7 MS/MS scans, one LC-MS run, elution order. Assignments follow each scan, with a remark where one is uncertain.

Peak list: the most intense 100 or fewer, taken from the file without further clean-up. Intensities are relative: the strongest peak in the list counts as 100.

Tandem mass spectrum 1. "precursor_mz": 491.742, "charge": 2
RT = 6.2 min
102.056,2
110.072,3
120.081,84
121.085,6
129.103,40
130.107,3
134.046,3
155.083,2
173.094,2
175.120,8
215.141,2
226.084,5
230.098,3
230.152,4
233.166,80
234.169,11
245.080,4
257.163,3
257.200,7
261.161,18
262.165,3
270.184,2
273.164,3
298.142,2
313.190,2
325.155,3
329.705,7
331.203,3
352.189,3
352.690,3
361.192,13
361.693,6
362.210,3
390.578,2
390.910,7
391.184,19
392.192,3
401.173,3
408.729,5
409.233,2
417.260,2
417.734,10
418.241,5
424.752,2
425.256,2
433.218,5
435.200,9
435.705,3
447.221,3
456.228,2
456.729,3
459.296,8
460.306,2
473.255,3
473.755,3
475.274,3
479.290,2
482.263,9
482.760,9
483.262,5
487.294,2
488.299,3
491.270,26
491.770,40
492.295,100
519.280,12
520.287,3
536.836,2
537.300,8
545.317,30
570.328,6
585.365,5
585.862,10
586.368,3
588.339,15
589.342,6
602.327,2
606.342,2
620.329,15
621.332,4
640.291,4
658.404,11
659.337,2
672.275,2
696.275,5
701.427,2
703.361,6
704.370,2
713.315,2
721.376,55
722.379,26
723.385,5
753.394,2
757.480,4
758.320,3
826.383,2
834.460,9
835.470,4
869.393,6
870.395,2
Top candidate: none found
A peptide near this m/z would explain some peaks: FLTTKKED/2 at m/z 491.27, with y1 134.046, b2 261.161, b3 362.210, y3 391.184, y4 519.280, y5 620.329, y6 721.376, y7 834.460

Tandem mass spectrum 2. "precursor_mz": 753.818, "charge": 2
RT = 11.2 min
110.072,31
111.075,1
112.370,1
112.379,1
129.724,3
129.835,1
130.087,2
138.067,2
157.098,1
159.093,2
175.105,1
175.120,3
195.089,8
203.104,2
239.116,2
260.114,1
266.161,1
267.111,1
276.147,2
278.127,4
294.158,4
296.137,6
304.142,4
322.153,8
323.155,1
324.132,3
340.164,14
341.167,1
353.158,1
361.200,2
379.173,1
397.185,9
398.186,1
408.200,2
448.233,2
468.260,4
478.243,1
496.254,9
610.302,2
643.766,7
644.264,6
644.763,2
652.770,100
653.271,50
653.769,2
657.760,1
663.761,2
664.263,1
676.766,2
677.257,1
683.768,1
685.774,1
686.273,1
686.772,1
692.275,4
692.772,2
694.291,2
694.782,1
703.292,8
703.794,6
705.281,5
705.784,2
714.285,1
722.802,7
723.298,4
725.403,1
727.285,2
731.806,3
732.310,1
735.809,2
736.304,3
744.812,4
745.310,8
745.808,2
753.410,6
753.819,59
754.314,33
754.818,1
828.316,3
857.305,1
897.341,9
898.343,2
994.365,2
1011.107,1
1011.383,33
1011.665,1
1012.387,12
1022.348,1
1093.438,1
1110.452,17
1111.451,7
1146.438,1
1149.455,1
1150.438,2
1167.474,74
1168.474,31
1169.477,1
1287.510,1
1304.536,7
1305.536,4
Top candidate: none found

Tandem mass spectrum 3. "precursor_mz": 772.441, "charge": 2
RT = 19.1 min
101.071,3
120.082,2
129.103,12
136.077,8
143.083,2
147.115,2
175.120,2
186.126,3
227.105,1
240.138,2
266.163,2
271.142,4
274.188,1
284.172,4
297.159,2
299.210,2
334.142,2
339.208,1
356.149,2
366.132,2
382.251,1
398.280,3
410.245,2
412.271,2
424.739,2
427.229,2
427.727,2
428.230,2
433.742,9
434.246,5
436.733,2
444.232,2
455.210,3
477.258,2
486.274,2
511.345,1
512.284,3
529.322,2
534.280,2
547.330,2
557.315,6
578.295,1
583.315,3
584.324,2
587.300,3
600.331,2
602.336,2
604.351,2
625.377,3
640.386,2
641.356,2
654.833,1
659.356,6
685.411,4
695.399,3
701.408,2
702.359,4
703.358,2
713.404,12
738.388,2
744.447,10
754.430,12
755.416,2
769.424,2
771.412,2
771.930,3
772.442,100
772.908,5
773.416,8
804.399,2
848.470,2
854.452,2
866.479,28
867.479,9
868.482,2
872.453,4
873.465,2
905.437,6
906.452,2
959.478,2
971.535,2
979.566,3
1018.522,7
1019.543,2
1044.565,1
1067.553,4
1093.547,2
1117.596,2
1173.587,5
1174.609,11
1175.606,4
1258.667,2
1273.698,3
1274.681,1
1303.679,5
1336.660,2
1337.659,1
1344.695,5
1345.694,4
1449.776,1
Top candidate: unassigned
A peptide near this m/z would explain some peaks: AAQVGVLTTANEDVR/2 at m/z 772.41, with b2 143.083, y1 175.120, b3 271.142, y2 274.188, b5 427.229, y8 905.437, y9 1018.522, y11 1174.609

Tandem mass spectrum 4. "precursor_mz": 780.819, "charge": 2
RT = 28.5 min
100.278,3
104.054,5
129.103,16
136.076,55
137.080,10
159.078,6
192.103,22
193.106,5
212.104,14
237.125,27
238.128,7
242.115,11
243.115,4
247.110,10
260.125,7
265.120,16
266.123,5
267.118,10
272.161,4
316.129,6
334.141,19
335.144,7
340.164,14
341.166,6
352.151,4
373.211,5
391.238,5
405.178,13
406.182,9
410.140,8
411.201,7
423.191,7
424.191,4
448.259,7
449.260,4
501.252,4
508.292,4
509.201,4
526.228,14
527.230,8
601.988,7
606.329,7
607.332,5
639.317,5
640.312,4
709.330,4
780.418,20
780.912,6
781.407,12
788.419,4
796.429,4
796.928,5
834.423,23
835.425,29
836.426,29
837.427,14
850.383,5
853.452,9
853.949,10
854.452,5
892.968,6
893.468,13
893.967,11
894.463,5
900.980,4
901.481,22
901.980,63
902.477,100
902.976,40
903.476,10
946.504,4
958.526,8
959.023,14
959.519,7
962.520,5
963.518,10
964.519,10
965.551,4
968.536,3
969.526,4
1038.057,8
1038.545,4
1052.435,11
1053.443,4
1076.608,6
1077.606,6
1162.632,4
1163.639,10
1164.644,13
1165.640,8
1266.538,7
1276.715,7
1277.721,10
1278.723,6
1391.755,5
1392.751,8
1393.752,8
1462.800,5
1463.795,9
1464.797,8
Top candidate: MYDVSDYADYYR - 90%
Explained peaks:
* 104.054 = M immonium
* 136.076 = Y immonium
* 137.080 = Y immonium 13C
* 267.118 = a2
* 410.140 = b3
* 501.252 = y3
* 509.201 = b4
* 850.383 = y6
* 1052.435 = y8
* 1053.443 = y8 13C
* 1266.538 = y10
Looks chimeric with: YTSALPNQADLSLKPMGTGPFK/3 at m/z 779.41, with b2 265.120, b3 352.151, y3 391.238, b4 423.191, y4 448.259, y6 606.329, y8 834.423, y9 962.520, y11 1162.632

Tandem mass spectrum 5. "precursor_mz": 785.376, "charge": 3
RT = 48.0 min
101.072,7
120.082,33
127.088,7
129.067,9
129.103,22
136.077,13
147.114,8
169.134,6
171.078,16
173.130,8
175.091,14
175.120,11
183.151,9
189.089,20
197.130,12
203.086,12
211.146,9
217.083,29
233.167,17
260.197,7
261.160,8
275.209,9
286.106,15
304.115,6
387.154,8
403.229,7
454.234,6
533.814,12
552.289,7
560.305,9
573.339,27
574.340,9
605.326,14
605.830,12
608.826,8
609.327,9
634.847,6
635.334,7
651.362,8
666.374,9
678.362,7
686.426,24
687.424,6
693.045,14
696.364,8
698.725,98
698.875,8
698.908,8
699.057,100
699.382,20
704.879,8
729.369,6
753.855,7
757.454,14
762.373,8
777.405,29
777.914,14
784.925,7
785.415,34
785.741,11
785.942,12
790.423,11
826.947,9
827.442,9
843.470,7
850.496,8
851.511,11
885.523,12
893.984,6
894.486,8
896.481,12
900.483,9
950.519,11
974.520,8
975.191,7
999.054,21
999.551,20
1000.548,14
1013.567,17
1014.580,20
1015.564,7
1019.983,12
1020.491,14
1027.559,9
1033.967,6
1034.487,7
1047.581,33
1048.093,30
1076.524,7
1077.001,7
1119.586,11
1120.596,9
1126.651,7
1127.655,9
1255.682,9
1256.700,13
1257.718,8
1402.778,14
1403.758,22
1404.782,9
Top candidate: no confident match

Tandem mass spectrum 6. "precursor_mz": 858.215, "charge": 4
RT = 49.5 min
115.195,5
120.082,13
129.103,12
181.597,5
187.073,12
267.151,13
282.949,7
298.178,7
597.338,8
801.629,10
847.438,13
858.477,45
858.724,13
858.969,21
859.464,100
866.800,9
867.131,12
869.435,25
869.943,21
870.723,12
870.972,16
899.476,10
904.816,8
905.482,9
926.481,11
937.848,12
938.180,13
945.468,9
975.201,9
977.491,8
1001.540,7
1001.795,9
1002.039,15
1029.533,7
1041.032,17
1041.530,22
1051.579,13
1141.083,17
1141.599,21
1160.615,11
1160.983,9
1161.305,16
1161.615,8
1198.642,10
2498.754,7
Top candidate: no confident match

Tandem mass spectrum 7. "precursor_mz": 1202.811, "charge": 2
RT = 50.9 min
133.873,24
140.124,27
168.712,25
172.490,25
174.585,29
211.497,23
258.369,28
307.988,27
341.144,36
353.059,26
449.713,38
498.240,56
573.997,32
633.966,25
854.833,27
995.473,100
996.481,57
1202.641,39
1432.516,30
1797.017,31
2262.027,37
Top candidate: unknown

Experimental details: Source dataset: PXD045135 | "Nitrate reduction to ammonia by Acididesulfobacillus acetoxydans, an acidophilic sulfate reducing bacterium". Organism: Acididesulfobacillus acetoxydans. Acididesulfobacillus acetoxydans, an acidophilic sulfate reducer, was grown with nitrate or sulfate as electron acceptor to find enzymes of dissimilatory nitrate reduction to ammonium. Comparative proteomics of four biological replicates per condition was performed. Experimental condition: strain: DSM 29876; material: cells; medium: anoxic basal medium with glycerol and yeast extract; time: mid-exponential phase; treatment: nitrate as electron acceptor (20 mM nitrate). For digestion, trypsin was used. Acquisition details: instrument Orbitrap Exploris 480, fragmentation HCD.